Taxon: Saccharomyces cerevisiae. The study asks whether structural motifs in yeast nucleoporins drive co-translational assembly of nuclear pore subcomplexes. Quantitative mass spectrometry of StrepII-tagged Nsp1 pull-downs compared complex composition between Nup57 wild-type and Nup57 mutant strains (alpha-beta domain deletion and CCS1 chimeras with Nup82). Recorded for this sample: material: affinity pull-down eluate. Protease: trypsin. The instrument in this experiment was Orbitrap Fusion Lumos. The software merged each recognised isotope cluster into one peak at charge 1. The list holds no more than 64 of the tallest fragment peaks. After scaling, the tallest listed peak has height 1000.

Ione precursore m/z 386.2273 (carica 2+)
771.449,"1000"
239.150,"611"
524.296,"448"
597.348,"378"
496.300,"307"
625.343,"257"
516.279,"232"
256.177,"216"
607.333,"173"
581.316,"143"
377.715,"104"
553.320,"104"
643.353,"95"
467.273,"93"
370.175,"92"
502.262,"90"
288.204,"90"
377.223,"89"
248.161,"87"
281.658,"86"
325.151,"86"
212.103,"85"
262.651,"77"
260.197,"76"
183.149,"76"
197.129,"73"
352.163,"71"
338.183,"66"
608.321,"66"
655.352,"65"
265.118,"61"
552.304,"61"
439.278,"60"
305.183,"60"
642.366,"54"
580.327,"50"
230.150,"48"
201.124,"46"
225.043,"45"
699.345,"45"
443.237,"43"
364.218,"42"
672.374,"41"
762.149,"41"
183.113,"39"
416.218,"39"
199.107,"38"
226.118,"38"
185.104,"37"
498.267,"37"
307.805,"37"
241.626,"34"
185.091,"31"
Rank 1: VRPNGTK
Match probability: 98%
Calculated mass: 770.4399 Da; Error: +0.2 ppm; Share of listed intensity explained: 72%; Bonds covered: 5 of 6; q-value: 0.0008; Neutral mass: 770.440 Da; Peptide ends: one end was not made by the enzyme; Order not shown by the fragments: P3-N4
Identified fragments:
771.449,"1000" = parent
239.150,"611" = b2-17
524.296,"448" = b5
597.348,"378" = a6
496.300,"307" = a5
625.343,"257" = b6
516.279,"232" = y5
256.177,"216" = b2
607.333,"173" = b6-18
581.316,"143" = unknown
377.715,"104" = parent-17^2
553.320,"104" = unknown
643.353,"95" = unknown
467.273,"93" = b4
370.175,"92" = internal PNGT
502.262,"90" = unknown
288.204,"90" = unknown
377.223,"89" = parent-18^2
248.161,"87" = y2
281.658,"86" = unknown
325.151,"86" = unknown
212.103,"85" = internal PN
262.651,"77" = b5^2
260.197,"76" = unknown
183.149,"76" = unknown
197.129,"73" = unknown
352.163,"71" = unknown
338.183,"66" = unknown
608.321,"66" = b6-17
655.352,"65" = y6-17
265.118,"61" = unknown
552.304,"61" = unknown
439.278,"60" = a4
305.183,"60" = y3
642.366,"54" = unknown
580.327,"50" = unknown
230.150,"48" = y2-18
201.124,"46" = unknown
225.043,"45" = unknown
699.345,"45" = unknown
443.237,"43" = unknown
364.218,"42" = unknown
672.374,"41" = y6
762.149,"41" = unknown
183.113,"39" = unknown
416.218,"39" = unknown
199.107,"38" = unknown
226.118,"38" = unknown
185.104,"37" = unknown
498.267,"37" = y5-18
307.805,"37" = unknown
241.626,"34" = unknown
185.091,"31" = unknown